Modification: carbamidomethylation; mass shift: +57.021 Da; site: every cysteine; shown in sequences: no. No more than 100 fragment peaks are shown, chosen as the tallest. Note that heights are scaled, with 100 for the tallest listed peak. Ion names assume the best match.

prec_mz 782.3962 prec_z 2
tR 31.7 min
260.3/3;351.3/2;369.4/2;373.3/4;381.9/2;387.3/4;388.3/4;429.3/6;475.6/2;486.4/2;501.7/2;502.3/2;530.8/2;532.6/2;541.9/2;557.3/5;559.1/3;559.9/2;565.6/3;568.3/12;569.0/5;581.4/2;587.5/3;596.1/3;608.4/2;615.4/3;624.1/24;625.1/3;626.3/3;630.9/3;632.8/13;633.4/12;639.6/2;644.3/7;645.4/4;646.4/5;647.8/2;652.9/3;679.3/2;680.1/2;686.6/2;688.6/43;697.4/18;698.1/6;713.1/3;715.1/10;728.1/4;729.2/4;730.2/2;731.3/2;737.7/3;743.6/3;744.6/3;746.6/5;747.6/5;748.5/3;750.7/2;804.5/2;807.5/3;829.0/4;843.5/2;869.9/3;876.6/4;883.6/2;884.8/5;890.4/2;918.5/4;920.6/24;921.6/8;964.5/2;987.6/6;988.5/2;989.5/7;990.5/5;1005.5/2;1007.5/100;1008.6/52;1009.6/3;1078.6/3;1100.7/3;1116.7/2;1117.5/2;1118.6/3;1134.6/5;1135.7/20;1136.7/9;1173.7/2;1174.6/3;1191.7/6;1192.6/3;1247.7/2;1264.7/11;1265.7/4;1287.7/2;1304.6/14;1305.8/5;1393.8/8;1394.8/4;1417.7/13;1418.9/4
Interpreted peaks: 260.3 [y2], 373.3 [y3], 486.4 [y4], 646.4 [y5], 920.6 [y7], 1007.5 [y8], 1135.7 [y9], 568.3 [y9++], 1264.7 [y10], 632.8 [y10++], 1393.8 [y11], 697.4 [y11++], 429.3 [b4], 557.3 [b5], 804.5 [b7], 918.5 [b8], 1078.6 [b9], 1191.7 [b10], 1304.6 [b11], 1417.7 [b12], 989.5 [y8-H2O], 1117.5 [y9-H2O], 1247.7 [y10-NH3], 624.1 [y10-H2O++], 688.6 [y11-H2O++], 1174.6 [b10-NH3], 1287.7 [b11-NH3], 921.6 [y7 isotope], 1008.6 [y8 isotope], 1136.7 [y9 isotope], 1192.6 [b10 isotope], 1265.7 [y10 isotope], 1305.8 [b11 isotope], 1394.8 [y11 isotope], 1418.9 [b12 isotope]
Candidates, best first:
* AVEEKSCNCLLLK (firm)
Modifications: only the fixed ones
Monoisotopic mass: 1562.7796 Da
Error: -1.2 ppm
Explained intensity: 68%
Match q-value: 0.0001
Species: Gallus gallus
Neutral mass: 1562.778 Da
Residues whose order the peaks leave open: A1-V2

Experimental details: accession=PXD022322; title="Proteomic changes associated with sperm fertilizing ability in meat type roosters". The sample analysed here came from Gallus gallus. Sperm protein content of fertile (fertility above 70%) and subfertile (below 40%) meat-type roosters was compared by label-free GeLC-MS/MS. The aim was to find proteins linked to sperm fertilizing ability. The sample: material: spermatozoa. Protease used: trypsin. Measurements were performed with LTQ Orbitrap Velos as the instrument. Fragment masses are of low resolution, good to about 0.5 m/z.